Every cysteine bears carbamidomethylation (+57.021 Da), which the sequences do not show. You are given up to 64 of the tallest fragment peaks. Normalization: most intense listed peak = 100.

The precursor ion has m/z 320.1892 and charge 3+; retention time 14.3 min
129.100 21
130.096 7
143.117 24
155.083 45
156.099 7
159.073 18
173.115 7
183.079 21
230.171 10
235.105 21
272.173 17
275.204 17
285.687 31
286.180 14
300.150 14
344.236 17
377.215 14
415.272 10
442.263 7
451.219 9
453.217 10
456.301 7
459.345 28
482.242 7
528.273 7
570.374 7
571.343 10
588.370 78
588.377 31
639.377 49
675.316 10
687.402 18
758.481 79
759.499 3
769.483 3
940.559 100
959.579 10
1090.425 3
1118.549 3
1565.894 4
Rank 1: EAAVEALKK [99%]
Modifications: none; Theoretical neutral mass: 957.5495 Da; Precursor error: -3.9 ppm; Matched intensity: 41%; Cleavages seen: 6 of 8; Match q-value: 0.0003; Stretches of unproven order: A6-L7
What each peak is:
b2-H2O	183.079
y4²⁺	230.171
y2	275.204
y5-H2O²⁺	285.687
y5-NH3²⁺	286.180
y6²⁺	344.236
y8²⁺	415.272
y4	459.345
b5-H2O	482.242
y5-H2O	570.374
y5-NH3	571.343
y5	588.370
y7	758.481

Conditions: Peptides were generated by digestion with trypsin.